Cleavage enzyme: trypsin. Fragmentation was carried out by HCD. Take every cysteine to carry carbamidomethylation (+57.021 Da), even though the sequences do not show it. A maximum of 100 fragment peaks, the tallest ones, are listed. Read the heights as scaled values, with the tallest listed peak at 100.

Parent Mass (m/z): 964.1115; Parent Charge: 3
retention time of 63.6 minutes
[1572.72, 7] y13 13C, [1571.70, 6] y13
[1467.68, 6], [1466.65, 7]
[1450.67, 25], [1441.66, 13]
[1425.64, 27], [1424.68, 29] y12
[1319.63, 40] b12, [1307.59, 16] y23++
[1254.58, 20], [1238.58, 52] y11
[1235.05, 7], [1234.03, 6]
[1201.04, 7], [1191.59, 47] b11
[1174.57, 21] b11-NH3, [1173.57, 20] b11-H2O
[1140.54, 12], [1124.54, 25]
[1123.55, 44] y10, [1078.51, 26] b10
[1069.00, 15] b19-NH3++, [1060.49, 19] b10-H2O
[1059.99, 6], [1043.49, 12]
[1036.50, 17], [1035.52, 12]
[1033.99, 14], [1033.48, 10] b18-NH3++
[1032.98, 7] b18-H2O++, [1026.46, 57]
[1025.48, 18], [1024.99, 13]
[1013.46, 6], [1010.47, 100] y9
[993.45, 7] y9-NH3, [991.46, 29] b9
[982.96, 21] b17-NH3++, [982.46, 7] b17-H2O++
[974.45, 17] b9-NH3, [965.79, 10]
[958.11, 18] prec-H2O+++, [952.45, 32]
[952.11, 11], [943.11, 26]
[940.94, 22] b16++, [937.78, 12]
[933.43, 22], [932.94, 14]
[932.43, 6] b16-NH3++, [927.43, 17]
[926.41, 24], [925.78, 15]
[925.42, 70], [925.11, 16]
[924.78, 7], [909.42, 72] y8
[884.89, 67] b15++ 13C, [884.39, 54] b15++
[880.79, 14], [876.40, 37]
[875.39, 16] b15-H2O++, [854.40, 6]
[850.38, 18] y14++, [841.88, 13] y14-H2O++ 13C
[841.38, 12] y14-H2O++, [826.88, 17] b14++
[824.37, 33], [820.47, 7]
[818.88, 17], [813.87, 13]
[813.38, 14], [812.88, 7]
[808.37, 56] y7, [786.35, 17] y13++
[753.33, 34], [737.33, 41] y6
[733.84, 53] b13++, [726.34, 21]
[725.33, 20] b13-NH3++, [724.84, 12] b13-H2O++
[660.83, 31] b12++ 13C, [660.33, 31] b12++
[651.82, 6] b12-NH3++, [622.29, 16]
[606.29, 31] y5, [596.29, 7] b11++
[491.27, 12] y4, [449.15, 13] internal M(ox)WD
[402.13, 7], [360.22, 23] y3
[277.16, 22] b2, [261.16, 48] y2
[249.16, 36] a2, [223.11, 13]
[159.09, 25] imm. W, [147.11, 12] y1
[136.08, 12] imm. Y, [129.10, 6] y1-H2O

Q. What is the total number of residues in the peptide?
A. Length: 25 residues.

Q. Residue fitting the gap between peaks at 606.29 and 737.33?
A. Peak-to-peak difference 131.04; matches methionine (M), residue mass 131.04.

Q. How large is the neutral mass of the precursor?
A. The calculation (m/z − 1.00728) × 3 returns 2889.313 Da.

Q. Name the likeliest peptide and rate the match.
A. YLFTGHTNGSIQM(ox)WDLTTAMDMVNK
How sure: secure

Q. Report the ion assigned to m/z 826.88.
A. The signal at m/z 826.88 is annotated b14++: the first 14 residues (YLFTGHTNGSIQMW), charge 2+.

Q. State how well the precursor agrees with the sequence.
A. Using the theoretical m/z of 964.1118, one obtains an error of -0.3 ppm.

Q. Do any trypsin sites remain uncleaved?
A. Missed cleavages: none.